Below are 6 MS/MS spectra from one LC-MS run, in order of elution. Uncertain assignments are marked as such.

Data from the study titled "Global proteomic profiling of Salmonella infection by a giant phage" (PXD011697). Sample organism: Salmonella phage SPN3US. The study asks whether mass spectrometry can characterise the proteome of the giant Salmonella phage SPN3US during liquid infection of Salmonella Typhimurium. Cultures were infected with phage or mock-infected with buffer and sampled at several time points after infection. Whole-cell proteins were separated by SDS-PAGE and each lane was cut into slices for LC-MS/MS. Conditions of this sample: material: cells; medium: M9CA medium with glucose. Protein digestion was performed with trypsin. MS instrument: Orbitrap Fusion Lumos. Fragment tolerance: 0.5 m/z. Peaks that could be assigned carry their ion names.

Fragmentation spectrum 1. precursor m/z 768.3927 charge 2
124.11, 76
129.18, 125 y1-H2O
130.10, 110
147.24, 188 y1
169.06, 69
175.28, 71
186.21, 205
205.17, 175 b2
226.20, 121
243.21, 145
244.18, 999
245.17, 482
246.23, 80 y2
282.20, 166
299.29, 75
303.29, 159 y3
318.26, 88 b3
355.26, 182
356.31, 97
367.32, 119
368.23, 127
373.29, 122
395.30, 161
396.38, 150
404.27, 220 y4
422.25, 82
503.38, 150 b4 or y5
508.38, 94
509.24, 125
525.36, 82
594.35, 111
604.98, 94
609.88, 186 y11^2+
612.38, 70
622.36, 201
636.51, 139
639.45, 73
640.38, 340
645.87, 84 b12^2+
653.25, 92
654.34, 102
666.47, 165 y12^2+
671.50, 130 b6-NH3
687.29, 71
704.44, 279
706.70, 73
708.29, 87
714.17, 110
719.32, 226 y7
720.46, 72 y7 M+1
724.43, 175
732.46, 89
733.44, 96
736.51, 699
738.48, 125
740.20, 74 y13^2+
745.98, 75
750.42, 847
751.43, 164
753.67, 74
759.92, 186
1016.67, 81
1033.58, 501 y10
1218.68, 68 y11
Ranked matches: {"GM[Oxidation]LK[Carbamidomethyl]GQESEVTGVK": "75%"}

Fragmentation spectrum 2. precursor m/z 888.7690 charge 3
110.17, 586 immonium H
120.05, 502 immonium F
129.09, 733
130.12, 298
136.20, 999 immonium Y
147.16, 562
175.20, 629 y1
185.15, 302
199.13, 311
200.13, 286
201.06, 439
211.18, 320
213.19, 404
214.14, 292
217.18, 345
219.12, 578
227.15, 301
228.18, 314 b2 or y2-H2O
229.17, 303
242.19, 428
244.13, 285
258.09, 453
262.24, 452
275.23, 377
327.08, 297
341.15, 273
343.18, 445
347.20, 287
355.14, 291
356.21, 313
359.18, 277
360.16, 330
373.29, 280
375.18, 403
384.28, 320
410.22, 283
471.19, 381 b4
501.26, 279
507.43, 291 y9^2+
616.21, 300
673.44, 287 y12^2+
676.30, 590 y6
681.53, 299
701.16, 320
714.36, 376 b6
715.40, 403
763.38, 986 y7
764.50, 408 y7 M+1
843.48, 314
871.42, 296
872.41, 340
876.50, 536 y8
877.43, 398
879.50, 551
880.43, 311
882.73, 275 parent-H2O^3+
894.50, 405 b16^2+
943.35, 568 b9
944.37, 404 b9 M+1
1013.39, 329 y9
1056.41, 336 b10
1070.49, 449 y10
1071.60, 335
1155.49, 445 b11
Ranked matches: {"ARNEQDGGDLVYFQGHISPGIYAR via the M+1 peak": "75%", "ARNEQDGGDLVYFQ[Deamidated]GHISPGIYAR": "10%"}

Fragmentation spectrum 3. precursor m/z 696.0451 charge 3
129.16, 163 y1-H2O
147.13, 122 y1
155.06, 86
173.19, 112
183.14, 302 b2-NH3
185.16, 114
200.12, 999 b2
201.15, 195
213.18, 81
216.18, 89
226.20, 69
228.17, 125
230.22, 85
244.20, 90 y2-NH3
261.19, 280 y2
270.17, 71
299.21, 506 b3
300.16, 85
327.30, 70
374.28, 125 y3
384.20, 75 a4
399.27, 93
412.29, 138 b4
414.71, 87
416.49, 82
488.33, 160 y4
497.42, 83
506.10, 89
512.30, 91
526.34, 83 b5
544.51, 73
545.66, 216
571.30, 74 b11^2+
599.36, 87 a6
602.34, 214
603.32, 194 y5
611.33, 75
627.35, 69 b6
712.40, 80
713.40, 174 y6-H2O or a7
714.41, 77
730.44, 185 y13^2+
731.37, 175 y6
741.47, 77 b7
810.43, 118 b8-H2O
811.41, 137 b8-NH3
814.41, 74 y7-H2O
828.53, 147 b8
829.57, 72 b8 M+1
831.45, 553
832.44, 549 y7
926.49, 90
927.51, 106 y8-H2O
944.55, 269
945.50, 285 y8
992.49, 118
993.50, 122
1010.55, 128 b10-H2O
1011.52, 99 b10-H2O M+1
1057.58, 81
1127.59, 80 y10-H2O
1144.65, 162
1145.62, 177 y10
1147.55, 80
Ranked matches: {"AQVINTNSLSLLTQN[Deamidated]NLNK": "45%", "AQVINTNSLSLLTQ[Deamidated]NNLNK": "25%", "AQVINTNSLSLLTQNN[Deamidated]LNK": "20%"}
The site of the modification is ambiguous.

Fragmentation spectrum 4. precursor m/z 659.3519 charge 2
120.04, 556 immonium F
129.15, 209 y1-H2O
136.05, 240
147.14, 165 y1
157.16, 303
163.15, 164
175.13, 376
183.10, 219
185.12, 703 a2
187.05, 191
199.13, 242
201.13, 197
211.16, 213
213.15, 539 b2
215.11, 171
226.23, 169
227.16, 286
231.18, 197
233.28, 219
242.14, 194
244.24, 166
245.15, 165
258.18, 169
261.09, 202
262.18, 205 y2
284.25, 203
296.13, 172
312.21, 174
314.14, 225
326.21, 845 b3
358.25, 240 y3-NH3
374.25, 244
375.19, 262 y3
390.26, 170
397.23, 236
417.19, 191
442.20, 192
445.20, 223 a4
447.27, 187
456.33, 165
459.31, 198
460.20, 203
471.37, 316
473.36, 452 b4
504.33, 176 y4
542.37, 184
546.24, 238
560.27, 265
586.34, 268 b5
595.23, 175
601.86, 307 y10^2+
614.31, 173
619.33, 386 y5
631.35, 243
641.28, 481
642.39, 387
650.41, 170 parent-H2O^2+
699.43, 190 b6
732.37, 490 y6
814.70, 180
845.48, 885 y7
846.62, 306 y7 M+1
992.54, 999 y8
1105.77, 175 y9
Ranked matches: {"N[Deamidated]PLFLLDEIDK": "99%"}
Elemental formula: C61H96N12O20
Explained intensity: 49%
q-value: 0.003
Stretches of unproven order: none

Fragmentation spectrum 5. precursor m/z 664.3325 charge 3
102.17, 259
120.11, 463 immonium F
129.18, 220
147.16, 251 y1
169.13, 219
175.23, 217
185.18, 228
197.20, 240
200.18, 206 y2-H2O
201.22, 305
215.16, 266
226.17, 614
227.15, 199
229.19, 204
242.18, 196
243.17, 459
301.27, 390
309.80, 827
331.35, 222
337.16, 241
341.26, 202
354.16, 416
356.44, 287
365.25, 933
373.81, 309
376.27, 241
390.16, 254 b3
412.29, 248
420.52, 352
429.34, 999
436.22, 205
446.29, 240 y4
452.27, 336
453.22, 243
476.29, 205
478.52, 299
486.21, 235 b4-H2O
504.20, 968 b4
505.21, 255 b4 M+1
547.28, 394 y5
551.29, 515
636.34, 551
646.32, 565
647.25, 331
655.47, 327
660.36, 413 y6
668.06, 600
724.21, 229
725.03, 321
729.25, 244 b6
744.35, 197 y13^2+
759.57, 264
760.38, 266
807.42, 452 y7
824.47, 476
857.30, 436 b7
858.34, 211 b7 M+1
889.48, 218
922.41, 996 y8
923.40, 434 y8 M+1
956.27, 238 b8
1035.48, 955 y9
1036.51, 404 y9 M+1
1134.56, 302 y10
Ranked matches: {"[Acetyl]-M[Oxidation]AENPQQVLDFLTDLAK": "65%"}

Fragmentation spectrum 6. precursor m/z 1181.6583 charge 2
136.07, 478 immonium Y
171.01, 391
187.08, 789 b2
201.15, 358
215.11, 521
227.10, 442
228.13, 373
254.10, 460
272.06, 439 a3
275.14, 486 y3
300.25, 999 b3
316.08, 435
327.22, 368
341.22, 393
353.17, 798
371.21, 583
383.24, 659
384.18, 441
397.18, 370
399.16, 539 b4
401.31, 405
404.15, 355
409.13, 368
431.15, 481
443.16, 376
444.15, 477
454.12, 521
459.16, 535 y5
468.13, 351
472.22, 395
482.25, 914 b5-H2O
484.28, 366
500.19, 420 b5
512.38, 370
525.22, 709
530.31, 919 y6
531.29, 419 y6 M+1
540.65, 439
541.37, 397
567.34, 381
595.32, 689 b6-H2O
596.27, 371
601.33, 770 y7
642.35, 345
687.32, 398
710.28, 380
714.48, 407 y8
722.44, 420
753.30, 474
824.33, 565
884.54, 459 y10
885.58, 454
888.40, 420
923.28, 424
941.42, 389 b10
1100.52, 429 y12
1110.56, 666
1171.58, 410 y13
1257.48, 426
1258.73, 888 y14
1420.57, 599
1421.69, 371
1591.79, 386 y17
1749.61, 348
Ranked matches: {"EGIVTLGTAVYSASQ[Deamidated]GLLAALAGAK": "75%", "EGIVTLGTAVYSASQGLLAALAGAK via the M+1 peak": "15%"}
The extra dalton could be deamidation or an isotope peak.